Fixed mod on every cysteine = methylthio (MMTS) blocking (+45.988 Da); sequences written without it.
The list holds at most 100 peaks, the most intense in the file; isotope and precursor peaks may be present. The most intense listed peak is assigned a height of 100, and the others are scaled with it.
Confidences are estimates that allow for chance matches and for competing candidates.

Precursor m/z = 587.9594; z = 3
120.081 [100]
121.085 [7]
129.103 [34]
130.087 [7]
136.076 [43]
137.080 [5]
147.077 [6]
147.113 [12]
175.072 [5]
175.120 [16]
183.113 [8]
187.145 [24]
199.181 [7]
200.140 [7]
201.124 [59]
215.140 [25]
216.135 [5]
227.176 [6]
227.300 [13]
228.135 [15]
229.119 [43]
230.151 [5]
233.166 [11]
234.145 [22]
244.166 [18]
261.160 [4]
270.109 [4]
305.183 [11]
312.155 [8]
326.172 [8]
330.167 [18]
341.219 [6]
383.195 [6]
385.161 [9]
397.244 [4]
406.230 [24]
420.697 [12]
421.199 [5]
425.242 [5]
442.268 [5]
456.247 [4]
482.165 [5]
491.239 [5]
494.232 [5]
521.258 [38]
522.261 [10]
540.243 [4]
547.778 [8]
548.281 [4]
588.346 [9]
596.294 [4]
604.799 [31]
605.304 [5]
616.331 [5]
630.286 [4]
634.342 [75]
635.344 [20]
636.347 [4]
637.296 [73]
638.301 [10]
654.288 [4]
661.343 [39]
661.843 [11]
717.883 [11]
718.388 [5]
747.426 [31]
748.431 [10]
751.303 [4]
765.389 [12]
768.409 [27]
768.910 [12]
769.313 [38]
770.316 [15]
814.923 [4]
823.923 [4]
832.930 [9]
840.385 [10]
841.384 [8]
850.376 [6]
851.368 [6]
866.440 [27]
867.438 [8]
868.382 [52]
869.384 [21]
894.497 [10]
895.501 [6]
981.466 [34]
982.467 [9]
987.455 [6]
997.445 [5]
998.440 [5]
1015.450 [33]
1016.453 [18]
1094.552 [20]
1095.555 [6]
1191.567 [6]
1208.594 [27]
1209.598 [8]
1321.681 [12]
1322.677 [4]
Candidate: SSLNHDDVFILDTASK
Estimated confidence: 0.99
Next best: nothing close
PTMs: none | Molecular formula: C76H120N20O28 | Monoisotopic mass: 1760.8581 Da | Error: -1.0 ppm | Intensity explained: 46% | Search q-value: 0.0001 | Stretches of unproven order: L3-D6
Annotation: 120.08 imm(F); 121.09 imm(F) 13C; 129.10 y1-H2O; 130.09 y1-NH3; 147.08 a2; 147.11 y1; 175.07 b2; 216.14 y2-H2O; 234.15 y2; 305.18 y3; 312.16 internal LDT-H2O; 330.17 internal LDT; 385.16 b7(2+); 406.23 y4; 482.17 internal NHDD; 521.26 y5; 522.26 y5 13C; 616.33 y6-H2O; 634.34 y6; 635.34 y6 13C; 636.35 y6 13C2; 654.29 b6; 747.43 y7; 748.43 y7 13C; 751.30 b7-H2O; 769.31 b7; 770.32 b7 13C; 840.39 a8; 841.38 a8 13C; 850.38 b8-H2O; 868.38 b8; 869.38 b8 13C; 894.50 y8; 895.50 y8 13C; 987.46 a9; 997.45 b9-H2O; 998.44 b9-H2O 13C; 1015.45 b9; 1016.45 b9 13C

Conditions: Biological source: Arabidopsis thaliana. Conditions of this sample: strain: Col-0; material: seedlings, 7-day-old; extract: streptavidin pull-down of biotinylated proteins, on-bead trypsin digest. Digest: trypsin. MS/MS on Orbitrap Exploris 480, fragmentation by HCD.